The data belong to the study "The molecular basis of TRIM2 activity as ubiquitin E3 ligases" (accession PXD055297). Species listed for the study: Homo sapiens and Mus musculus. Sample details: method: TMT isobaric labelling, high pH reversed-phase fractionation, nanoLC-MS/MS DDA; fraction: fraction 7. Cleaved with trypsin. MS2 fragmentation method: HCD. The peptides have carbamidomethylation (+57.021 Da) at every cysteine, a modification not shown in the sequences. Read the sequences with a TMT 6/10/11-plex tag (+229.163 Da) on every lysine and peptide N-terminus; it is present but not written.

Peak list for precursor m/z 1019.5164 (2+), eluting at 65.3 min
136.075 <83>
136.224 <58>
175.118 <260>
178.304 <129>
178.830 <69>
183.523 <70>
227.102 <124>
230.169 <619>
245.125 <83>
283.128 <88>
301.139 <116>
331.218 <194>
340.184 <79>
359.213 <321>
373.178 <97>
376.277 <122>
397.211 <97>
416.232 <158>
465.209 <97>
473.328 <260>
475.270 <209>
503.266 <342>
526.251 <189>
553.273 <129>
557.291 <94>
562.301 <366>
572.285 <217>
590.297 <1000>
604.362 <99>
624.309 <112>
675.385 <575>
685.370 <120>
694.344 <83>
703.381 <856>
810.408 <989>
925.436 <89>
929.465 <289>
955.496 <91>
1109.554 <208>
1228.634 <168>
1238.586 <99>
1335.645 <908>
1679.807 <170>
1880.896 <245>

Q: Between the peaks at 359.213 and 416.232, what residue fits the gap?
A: It works out to 57.019, which fits glycine (G) (residue mass 57.021).

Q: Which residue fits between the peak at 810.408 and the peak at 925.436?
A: Here the gap is 115.028, a match for aspartate (D) with its residue mass of 115.027.

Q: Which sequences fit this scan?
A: EGSSIPELADSVAYQSR
Confidence: secure

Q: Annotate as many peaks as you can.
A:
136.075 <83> immonium Y
136.224 <58> ?
175.118 <260> y1+
178.304 <129> ?
178.830 <69> ?
183.523 <70> ?
227.102 <124> PE internal
230.169 <619> whole tag
245.125 <83> y2-NH3+
283.128 <88> ?
301.139 <116> ?
331.218 <194> a1+
340.184 <79> IPE internal
359.213 <321> b1+
373.178 <97> y3-NH3+
376.277 <122> ?
397.211 <97> ?
416.232 <158> b2+
465.209 <97> ?
473.328 <260> ?
475.270 <209> a3+
503.266 <342> b3+
526.251 <189> PELAD internal
553.273 <129> y4+
557.291 <94> ?
562.301 <366> a4+
572.285 <217> b4-H2O+
590.297 <1000> b4+
604.362 <99> ?
624.309 <112> y5+
675.385 <575> a5+
685.370 <120> b5-H2O+
694.344 <83> ?
703.381 <856> b5+
810.408 <989> y7+
925.436 <89> y8+
929.465 <289> b7+
955.496 <91> ?
1109.554 <208> y10+
1228.634 <168> b10+
1238.586 <99> y11+
1335.645 <908> y12+
1679.807 <170> y16+
1880.896 <245> ?

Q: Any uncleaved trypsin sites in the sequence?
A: No missed sites.

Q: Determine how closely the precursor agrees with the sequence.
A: Calculation gives m/z 1019.5182, hence an error of -1.7 ppm.

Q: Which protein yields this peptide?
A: A-kinase anchor protein 9 (Akap9, Q70FJ1, Mus musculus), residues 2786 to 2802.

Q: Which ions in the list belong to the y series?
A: y1, y4, y5, y7, y8, y10, y11, y12 and y16.